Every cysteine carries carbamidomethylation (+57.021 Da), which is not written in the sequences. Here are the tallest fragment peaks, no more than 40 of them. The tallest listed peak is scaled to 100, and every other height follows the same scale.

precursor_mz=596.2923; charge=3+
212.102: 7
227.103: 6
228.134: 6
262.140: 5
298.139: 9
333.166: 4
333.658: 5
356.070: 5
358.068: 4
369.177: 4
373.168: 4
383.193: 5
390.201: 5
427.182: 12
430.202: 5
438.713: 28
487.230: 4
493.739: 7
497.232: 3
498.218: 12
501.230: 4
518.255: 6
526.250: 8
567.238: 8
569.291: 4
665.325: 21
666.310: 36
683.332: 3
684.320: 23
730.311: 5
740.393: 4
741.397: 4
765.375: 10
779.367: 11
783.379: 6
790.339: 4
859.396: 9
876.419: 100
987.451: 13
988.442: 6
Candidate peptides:
* APEAQ[+0.9840]VSVQPNFQQDK (98%)
Mods: deamidation on Q5; Chemical formula: C77H119N21O28; Precursor mass error: +1.0 ppm; Explained intensity: 86%; Protein: Prostaglandin-H2 D-isomerase (PTGDS, P41222); Location: 23-38; Taxon: Homo sapiens; Measured neutral mass: 1785.855 Da
Fragment assignments: internal-PN at 212.10, internal-PE at 227.10, internal-VQ at 228.13, y2 at 262.14, b3 at 298.14, y5^2 at 333.17, b4 at 369.18, y3-NH3 at 373.17, y3 at 390.20, internal-PEAQ[+0.9840] at 427.18, y7-NH3^2 at 430.20, y7^2 at 438.71, internal-QPNF at 487.23, y8-H2O^2 at 493.74, b5 at 498.22, y4-NH3 at 501.23, y4 at 518.26, internal-PEAQ[+0.9840]V at 526.25, y5 at 665.33, b7-H2O at 666.31, b7 at 684.32, internal-PNFQQD at 730.31, b8-H2O at 765.38, y6 at 779.37, y7-NH3 at 859.40, y7 at 876.42, y8-NH3 at 987.45

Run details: The sample comes from Homo sapiens. The sample: material: cerebrospinal fluid microvesicles. Peptide fragmentation: HCD.